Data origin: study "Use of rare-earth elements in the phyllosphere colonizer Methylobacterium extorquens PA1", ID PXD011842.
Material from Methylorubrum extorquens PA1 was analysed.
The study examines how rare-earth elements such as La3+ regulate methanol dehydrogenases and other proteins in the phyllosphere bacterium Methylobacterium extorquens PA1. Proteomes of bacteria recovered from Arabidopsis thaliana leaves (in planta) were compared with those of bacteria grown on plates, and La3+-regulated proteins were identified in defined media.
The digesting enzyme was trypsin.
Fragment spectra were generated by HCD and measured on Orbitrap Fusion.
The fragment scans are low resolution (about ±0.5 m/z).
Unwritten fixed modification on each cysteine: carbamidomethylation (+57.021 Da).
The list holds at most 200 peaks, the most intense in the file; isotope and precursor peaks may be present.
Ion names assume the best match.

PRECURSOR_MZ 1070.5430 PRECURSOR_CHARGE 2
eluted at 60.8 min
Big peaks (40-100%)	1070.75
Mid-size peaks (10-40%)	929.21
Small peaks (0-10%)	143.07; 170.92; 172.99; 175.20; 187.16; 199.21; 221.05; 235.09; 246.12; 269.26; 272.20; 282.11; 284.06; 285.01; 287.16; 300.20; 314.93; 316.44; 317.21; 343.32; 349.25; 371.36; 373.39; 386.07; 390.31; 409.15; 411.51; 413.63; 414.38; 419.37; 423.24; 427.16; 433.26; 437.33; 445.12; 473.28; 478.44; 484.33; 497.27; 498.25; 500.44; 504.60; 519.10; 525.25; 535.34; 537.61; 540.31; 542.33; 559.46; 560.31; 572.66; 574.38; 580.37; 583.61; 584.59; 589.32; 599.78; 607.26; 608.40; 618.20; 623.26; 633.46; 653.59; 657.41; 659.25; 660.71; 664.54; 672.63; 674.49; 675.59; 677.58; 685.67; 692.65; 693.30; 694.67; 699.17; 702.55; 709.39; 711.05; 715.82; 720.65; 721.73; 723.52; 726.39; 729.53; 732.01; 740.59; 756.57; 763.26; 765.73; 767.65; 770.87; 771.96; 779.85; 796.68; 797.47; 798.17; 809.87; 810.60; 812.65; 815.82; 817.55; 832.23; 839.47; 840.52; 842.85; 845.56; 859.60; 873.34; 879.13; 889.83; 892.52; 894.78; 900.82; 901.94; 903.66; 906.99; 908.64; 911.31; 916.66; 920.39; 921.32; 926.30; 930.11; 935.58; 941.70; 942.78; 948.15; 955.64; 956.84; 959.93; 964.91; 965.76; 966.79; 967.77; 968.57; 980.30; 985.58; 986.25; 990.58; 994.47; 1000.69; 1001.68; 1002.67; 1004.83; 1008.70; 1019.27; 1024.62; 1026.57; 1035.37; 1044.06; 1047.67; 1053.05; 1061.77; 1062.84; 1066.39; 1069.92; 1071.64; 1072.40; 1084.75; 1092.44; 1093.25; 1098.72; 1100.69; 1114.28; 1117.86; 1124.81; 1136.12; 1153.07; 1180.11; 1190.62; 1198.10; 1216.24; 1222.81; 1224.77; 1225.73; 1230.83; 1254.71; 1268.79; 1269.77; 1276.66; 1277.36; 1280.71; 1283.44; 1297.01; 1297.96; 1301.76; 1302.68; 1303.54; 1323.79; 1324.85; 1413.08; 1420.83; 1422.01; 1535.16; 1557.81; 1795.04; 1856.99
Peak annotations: [(175.20, "y1"), (433.26, "y5"), (740.59, "y8"), (839.47, "y9"), (1024.62, "y11"), (1224.77, "y13"), (1420.83, "y15"), (711.05, "y15++"), (779.85, "y16++"), (1856.99, "y19"), (929.21, "y19++"), (720.65, "b7"), (916.66, "b9"), (1301.76, "b13"), (702.55, "b7-H2O"), (1061.77, "p-H2O++"), (721.73, "b7 M+1"), (1225.73, "y13 M+1"), (1302.68, "b13 M+1"), (1422.01, "y15 M+1")]
Best candidate: GLIPSDHPVSINAVSGYSGGGR
Probability correct: 0.99
Modifications: none
Precursor mass error: +0.3 ppm
Matched intensity: 22%
Cleavages seen: 9 of 21
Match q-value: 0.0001
Protein match: N-acetyl-gamma-glutamyl-phosphate reductase (argC, A0A1S1P5A1)
Measured neutral mass: 2139.071 Da
Order not shown by the fragments: G1-I3, P4-D6, P8-V9, S10-I11, N12-A13, S15-Y17, S18-G21